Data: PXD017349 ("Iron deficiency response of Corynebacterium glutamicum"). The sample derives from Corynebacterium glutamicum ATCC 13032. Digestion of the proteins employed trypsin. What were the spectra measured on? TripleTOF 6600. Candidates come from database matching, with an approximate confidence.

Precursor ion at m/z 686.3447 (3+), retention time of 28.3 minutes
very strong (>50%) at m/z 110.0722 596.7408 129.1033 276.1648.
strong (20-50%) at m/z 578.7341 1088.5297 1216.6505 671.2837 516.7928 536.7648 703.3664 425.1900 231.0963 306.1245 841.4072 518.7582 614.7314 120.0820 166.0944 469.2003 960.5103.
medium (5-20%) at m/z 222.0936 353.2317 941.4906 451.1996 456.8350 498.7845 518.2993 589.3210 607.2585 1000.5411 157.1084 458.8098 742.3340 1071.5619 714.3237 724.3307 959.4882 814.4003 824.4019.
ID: HTETMAAVKEQQNALETR (confidence 0.90)
Mods: none; Monoisotopic mass: 2056.0008 Da; Share of listed intensity explained: 39%; Backbone bonds with an ion: 9 of 17; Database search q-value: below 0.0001; Organism: Corynebacterium glutamicum; Measured neutral mass: 2056.012 Da; Order not shown by the fragments: H1-T4, M5-A6, A7-V8, L15-E16, T17-R18
Peak annotations:
m/z 276.1648: y2 +TR
m/z 518.2993: y4 +LE
m/z 589.3210: y5 +A
m/z 703.3664: y6 +N
m/z 959.4882: y8 +QQ
m/z 1088.5297: y9 +E
m/z 1216.6505: y10 +K
m/z 469.2003: b4
m/z 671.2837: b6 +MA
m/z 157.1084: y1-18
m/z 814.4003: y7-17
m/z 941.4906: y8-18
m/z 451.1996: b4-18
m/z 110.0722: imm. H